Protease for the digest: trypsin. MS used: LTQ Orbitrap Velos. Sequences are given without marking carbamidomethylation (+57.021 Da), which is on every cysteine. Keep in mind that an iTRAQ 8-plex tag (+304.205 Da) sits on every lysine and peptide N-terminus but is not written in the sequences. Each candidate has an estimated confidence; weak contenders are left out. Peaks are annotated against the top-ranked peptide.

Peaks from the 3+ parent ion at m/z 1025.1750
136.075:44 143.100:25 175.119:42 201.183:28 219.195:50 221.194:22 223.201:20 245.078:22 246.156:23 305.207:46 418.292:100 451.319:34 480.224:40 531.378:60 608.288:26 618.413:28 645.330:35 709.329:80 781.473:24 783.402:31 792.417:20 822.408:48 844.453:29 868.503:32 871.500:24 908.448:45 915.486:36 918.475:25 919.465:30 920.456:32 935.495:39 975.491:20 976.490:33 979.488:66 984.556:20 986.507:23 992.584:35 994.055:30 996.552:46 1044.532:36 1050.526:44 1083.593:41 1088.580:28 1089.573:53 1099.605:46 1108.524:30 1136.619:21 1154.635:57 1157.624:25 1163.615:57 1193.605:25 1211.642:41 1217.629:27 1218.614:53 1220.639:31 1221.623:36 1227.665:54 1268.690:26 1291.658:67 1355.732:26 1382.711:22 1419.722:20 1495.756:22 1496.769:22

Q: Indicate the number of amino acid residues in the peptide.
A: It has 28 residues.

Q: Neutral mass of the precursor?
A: That works out to 3072.503 Da: (m/z − 1.00728) × 3.

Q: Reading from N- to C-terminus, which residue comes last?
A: That is arginine (R).

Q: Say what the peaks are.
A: [(175.119, "y1+ +R"), (480.224, "y4+ +AM[Oxidation]S"), (608.288, "y5+ +Q"), (709.329, "y6+ +T"), (822.408, "y7+ +L"), (935.495, "y8+ +L"), (1050.526, "y9+ +D"), (1163.615, "y10+ +L"), (1291.658, "y12+ +GA"), (1419.722, "y13+ +Q"), (418.292, "b1+ +L"), (531.378, "b2+ +L"), (618.413, "b3+ +S"), (781.473, "b4+ +Y"), (868.503, "b5+ +S"), (996.552, "b6+ +Q"), (1083.593, "b7+ +S"), (1154.635, "b8+ +A"), (1211.642, "b9+ +G"), (1268.690, "b10+ +G"), (1382.711, "b12+ +GG"), (1496.769, "b13+ +N"), (645.330, "y6-CH4SO+"), (871.500, "y8-CH4SO+"), (918.475, "y8-NH3+"), (1099.605, "y10-CH4SO+"), (1217.629, "y11-NH3+"), (1227.665, "y12-CH4SO+"), (1355.732, "y13-CH4SO+"), (1136.619, "b8-H2O+"), (136.075, "immonium Y")]

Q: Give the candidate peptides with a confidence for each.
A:
1. LLSYSQSAGGGGNSAQGALDLLTQAM[Oxidation]SR (confidence 0.90)

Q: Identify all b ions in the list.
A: b1, b2, b3, b4, b5, b6, b7, b8, b9, b10, b12 and b13.

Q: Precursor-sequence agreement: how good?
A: With a calculated m/z of 1025.1890, the error comes to -13.7 ppm.

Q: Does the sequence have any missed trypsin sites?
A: None.